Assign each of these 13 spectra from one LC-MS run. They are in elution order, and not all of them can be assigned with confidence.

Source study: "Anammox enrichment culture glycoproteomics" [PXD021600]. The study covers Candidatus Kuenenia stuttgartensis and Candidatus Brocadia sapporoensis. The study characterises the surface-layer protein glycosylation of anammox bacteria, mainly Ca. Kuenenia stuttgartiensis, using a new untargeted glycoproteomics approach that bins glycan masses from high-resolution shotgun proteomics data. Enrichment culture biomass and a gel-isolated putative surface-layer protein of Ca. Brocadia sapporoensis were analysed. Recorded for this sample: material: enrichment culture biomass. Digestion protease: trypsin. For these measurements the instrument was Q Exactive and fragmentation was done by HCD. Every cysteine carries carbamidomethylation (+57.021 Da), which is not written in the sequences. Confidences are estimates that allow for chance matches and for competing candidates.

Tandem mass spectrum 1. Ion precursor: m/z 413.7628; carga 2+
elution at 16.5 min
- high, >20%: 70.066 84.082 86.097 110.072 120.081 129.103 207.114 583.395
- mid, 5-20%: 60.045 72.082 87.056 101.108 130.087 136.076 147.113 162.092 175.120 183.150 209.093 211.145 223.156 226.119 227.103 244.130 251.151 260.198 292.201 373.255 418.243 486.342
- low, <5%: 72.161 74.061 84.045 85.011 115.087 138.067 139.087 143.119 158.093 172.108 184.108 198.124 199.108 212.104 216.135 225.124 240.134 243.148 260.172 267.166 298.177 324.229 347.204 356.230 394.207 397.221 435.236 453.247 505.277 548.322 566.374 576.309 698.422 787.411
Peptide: KDPLLAR(me), 25%
Explained peaks: 84.082 [immonium K-NH3]; 583.395 [y5]; 86.097 [immonium L/I]; 70.066 [immonium P]; 226.119 [b2-H2O]; 373.255 [y3]; 292.201 [y5++]; 486.342 [y4]; 101.108 [a1]; 244.130 [b2]; 227.103 [b2-NH3]; 566.374 [y5-NH3]; 216.135 [a2]; 698.422 [y6]; 260.172 [y2]; 172.108 [y1-NH3]; 356.230 [y3-NH3]; 324.229 [int(PLL)]; 243.148 [y2-NH3]

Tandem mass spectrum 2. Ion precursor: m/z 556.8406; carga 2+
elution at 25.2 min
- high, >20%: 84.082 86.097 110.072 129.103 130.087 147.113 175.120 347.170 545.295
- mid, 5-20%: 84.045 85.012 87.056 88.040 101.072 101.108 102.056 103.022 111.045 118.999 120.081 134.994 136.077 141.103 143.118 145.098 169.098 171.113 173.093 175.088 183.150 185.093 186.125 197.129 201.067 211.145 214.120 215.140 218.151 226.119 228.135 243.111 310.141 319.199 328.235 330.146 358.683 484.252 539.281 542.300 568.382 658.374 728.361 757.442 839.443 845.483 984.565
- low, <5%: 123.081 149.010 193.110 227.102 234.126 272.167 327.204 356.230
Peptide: KGGIVLPETAK, 99%
Theoretical neutral mass: 1111.6601 Da | Protein match: Co-chaperonin GroES (groES, Q1PY42) | Specificity: one end was not made by the enzyme
Explained peaks: 84.082 [immonium K-NH3]; 129.103 [y1-H2O]; 86.097 [immonium L/I]; 147.113 [y1]; 130.087 [y1-NH3]; 545.295 [y5]; 186.125 [b2]; 84.045 [immonium E-H2O]; 226.119 [b3-NH3]; 169.098 [b2-NH3]; 102.056 [immonium E]; 101.108 [a1]; 568.382 [b6]; 319.199 [y3]; 228.135 [int(GGI)]; 658.374 [y6]; 328.235 [a4]; 984.565 [y10]; 218.151 [y2]; 757.442 [y7]; 356.230 [b4]; 327.204 [int(GGIV)]

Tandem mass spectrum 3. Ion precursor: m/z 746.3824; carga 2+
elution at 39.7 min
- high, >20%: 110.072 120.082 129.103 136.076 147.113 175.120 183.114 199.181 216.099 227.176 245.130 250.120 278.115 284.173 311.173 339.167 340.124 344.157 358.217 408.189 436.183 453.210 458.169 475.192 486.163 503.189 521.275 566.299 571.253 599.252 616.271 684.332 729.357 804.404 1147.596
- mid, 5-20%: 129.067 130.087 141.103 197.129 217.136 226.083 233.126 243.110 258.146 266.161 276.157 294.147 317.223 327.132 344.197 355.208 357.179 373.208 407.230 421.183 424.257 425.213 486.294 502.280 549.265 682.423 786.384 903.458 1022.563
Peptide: TNQPFVGSSAFAHK picked at isotope +1, 99%
Theoretical neutral mass: 1489.7314 Da
Explained peaks: 571.253 [b5-NH3]; 129.103 [y1-H2O]; 216.099 [b2]; 110.072 [immonium H]; 1147.596 [y11]; 804.404 [y8]; 120.082 [immonium F]; 284.173 [y2]; 344.157 [b3]; 147.113 [y1]; 355.208 [y3]; 266.161 [y2-H2O]; 327.132 [b3-NH3]; 130.087 [y1-NH3]; 502.280 [y4]; 344.197 [int(PFV)]

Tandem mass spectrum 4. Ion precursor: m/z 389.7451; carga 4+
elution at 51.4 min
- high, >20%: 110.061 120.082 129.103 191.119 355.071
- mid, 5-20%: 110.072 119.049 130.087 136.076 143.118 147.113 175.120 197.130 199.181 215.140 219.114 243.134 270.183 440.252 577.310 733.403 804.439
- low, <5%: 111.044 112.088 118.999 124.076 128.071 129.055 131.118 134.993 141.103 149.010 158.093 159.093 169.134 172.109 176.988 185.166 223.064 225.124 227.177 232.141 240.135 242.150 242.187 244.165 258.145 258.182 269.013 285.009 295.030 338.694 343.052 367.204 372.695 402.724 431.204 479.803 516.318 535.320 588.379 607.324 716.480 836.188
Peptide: ILQLEIEKEALKK picked at isotope +1, 70%
Explained peaks: 129.103 [y1-H2O]; 147.113 [y1]; 199.181 [a2]; 130.087 [y1-NH3]; 227.177 [b2]; 535.320 [y9-H2O++]; 588.379 [y5]; 479.803 [y8++]; 258.182 [y2-NH3]; 716.480 [y6]

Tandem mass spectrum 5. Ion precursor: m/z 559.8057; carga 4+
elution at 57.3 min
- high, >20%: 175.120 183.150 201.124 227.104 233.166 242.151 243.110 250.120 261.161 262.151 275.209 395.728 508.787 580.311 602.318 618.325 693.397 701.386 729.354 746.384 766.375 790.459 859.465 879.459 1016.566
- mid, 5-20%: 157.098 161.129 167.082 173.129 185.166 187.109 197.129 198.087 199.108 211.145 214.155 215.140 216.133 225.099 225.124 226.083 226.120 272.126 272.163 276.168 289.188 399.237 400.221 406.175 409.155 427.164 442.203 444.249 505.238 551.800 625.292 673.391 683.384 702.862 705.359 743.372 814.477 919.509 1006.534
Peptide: KTSIGDVIQNYPETESVVKK picked at isotope +1, 90%
Theoretical neutral mass: 2234.1794 Da
Explained peaks: 701.386 [b7]; 1016.566 [y9]; 602.318 [b6]; 508.787 [y9++]; 275.209 [y2]; 702.862 [y12-NH3++]; 673.391 [a7]; 814.477 [b8]; 919.509 [y8]; 289.188 [a3]; 272.126 [int(GDV)]; 406.175 [int(QNY)]

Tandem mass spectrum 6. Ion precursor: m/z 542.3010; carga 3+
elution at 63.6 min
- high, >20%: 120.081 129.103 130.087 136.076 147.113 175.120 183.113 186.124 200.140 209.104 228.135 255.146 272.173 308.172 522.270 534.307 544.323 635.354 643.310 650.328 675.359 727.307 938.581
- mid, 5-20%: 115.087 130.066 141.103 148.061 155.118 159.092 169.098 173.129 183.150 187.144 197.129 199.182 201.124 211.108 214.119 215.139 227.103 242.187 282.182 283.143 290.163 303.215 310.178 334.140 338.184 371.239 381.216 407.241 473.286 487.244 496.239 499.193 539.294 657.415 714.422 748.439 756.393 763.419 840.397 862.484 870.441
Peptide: HAVVDQLNLTYVPR, 99%
Theoretical neutral mass: 1623.8733 Da | Specificity: one end was not made by the enzyme
Explained peaks: 136.076 [immonium Y]; 635.354 [y5]; 175.120 [y1]; 534.307 [y4]; 650.328 [b6]; 209.104 [b2]; 272.173 [y2]; 255.146 [y2-NH3]; 186.124 [y3++]; 522.270 [b5]; 308.172 [b3]; 862.484 [y7]; 748.439 [y6]; 407.241 [b4]; 371.239 [y3]; 290.163 [b3-H2O]; 763.419 [b7]

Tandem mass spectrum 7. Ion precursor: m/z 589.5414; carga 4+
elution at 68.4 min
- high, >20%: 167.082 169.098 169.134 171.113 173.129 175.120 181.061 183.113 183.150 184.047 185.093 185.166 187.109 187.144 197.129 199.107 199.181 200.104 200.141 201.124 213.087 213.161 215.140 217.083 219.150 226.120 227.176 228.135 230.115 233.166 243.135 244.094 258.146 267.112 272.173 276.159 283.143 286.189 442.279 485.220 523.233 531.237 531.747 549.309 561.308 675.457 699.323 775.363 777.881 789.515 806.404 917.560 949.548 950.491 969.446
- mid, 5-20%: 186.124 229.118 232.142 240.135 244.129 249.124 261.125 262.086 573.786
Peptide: not identified

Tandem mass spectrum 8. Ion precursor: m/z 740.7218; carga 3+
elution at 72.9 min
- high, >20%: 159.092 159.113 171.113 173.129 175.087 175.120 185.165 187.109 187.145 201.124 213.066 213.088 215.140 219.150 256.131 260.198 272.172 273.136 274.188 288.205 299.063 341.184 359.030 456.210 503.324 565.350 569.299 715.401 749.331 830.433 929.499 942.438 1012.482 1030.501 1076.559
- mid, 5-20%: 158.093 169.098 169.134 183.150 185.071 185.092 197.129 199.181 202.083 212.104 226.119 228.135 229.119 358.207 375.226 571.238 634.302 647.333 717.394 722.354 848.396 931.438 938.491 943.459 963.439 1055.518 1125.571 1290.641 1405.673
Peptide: VSSLTNHFGSIFVDPDKDIK picked at isotope +1, 99%
Theoretical neutral mass: 2218.1270 Da | Protein match: Exported protein (KsCSTR_21230, Q1Q303)
Explained peaks: 715.401 [y6]; 456.210 [int(DPDK)]; 260.198 [y2]; 187.109 [b2]; 159.113 [a2]; 569.299 [int(PDKDI)]; 1012.482 [b10-H2O]; 256.131 [b3-H2O]; 830.433 [y7]; 1030.501 [b10]; 503.324 [y4]; 1076.559 [y9]; 929.499 [y8]; 341.184 [int(PDK)]; 169.098 [b2-H2O]; 358.207 [y6++]; 943.459 [b9]; 1125.571 [b11-H2O]; 375.226 [y3]; 722.354 [b7-NH3]; 1290.641 [b12]

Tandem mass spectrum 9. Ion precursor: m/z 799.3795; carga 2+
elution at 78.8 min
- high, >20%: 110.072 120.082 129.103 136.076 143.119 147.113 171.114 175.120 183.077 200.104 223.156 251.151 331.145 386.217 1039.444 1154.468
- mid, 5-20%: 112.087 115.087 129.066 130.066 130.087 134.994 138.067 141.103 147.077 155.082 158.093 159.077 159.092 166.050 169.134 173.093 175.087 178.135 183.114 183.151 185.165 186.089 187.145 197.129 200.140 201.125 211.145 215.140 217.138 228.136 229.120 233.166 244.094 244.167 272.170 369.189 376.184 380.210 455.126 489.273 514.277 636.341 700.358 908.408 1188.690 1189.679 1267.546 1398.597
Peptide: HIFGEDDFFINDK picked at isotope +1, 80%
Explained peaks: 110.072 [immonium H]; 223.156 [a2]; 129.103 [y1-H2O]; 120.082 [immonium F]; 251.151 [b2]; 147.113 [y1]; 130.087 [y1-NH3]; 380.210 [b3-H2O]; 489.273 [y4]; 376.184 [y3]; 636.341 [y5]

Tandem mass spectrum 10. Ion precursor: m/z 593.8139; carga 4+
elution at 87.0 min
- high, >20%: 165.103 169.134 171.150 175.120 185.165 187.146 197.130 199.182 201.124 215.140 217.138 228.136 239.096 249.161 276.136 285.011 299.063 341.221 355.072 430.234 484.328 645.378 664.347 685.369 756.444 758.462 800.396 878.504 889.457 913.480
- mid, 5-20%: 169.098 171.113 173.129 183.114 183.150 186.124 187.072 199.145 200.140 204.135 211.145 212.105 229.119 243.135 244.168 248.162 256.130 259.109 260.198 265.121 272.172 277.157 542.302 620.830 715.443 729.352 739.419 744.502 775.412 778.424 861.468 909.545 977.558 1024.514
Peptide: LIRDYNNLEYGELHVFFTK picked at isotope +1, 55%
Explained peaks: 889.457 [b7]; 199.182 [a2]; 248.162 [y2]; 775.412 [b6]; 778.424 [y6]; 542.302 [y4]; 620.830 [y10++]; 861.468 [a7]

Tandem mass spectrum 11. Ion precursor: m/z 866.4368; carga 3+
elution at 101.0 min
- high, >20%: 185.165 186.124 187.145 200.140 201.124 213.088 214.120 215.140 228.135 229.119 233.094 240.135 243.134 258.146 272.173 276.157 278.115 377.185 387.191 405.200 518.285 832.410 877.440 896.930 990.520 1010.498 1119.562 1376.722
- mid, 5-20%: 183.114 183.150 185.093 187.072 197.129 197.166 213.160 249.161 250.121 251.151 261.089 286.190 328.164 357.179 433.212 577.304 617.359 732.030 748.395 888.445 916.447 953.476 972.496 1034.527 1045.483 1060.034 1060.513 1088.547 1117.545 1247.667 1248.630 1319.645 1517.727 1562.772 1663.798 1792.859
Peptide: SIYNVNIETGEEKEIEMVLEEK picked at isotope +1, 95%
Theoretical neutral mass: 2595.2626 Da | Protein match: Fibronectin type-III domain-containing protein (kuste4424, Q1Q596)
Explained peaks: 278.115 [int(YN)]; 201.124 [b2]; 258.146 [y2-H2O]; 518.285 [y4]; 214.120 [int(NV)]; 276.157 [y2]; 200.140 [int(NI-CO)]; 387.191 [y3-H2O]; 877.440 [y7]; 228.135 [int(NI)]; 215.140 [int(IE-CO)]; 1010.498 [y17++]; 832.410 [y14++]; 185.165 [int(VL-CO)]; 243.134 [int(IE)]; 186.124 [int(NV-CO)]; 990.520 [y8]; 405.200 [y3]; 1119.562 [y9]; 1376.722 [y11]; 377.185 [int(YNV)]; 896.930 [y15++]; 1562.772 [y13]; 748.395 [y6]; 617.359 [y5]; 1663.798 [y14]; 250.121 [int(YN-CO)]; 328.164 [int(NVN)]; 357.179 [int(NIE)]; 953.476 [y16++]; 1792.859 [y15]; 1247.667 [y10]; 183.114 [b2-H2O]; 916.447 [b8-NH3]; 213.160 [int(VL)]; 577.304 [b5]; 1060.034 [y18++]; 1034.527 [b9]; 187.072 [int(GE)]; 972.496 [y8-H2O]

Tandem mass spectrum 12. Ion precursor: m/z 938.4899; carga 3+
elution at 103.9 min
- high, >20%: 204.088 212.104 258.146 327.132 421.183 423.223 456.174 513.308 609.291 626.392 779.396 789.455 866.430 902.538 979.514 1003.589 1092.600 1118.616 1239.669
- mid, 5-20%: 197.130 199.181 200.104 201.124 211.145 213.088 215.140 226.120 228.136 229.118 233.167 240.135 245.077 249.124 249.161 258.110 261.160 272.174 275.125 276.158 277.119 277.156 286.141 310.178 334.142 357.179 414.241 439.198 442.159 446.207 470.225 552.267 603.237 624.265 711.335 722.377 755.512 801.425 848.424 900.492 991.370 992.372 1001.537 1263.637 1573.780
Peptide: KGVEVLYLTDPNDEFLLSGLGEFEK picked at isotope +1, 99%
Theoretical neutral mass: 2811.4218 Da | Protein match: Chaperone protein HtpG (HtpG, Q1PZN3)
Explained peaks: 866.430 [y8]; 979.514 [y9]; 1118.616 [b10]; 779.396 [y7]; 327.132 [int(DPN)]; 789.455 [b7]; 609.291 [y5]; 626.392 [b6]; 1092.600 [y10]; 423.223 [y3]; 456.174 [int(PNDE)]; 902.538 [b8]; 212.104 [int(PN)]; 513.308 [b5]; 1003.589 [b9]; 258.146 [y2-H2O]; 1239.669 [y11]; 722.377 [y6]; 201.124 [int(LS)]; 277.119 [int(EF)]; 277.156 [int(LY)]; 442.159 [int(DPND)]; 249.161 [int(LY-CO)]; 276.158 [y2]; 229.118 [int(VE)]; 552.267 [y4]; 286.141 [int(GVE)]; 213.088 [int(DP)]; 197.130 [int(LT-H2O)]; 249.124 [int(EF-CO)]; 233.167 [int(FL-CO)]; 334.142 [int(GEF)]; 1573.780 [b14]; 228.136 [int(GLG)]; 215.140 [int(LT)]; 261.160 [int(FL)]; 414.241 [b4]; 245.077 [int(DE)]; 848.424 [y8-H2O]; 357.179 [int(GLGE)]

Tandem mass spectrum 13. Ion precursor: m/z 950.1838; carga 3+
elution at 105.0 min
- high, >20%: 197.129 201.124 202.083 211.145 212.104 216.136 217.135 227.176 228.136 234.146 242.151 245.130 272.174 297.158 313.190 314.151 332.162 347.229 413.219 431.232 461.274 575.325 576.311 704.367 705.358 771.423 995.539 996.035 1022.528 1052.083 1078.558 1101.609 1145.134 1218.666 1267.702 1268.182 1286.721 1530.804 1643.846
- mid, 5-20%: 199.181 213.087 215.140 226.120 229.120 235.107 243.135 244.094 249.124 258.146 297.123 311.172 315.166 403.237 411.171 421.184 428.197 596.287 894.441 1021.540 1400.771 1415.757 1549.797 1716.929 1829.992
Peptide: ISNPFSVLGSIAILREEGFIENNISK picked at isotope +1, 99%
Theoretical neutral mass: 2846.5178 Da
Explained peaks: 996.035 [y18++ isotope]; 234.146 [y2]; 995.539 [y18++]; 1052.083 [y19++]; 461.274 [y4]; 314.151 [int(PFS-H2O)]; 201.124 [b2]; 332.162 [int(PFS)]; 1145.134 [y21++]; 575.325 [y5]; 347.229 [y3]; 431.232 [int(PFSV)]; 297.158 [b3-H2O]; 704.367 [y6]; 1218.666 [y22++]; 1101.609 [y20++]; 1530.804 [y13-H2O]; 216.136 [y2-H2O]; 315.166 [b3]; 258.146 [int(LGS)]; 1021.540 [y9]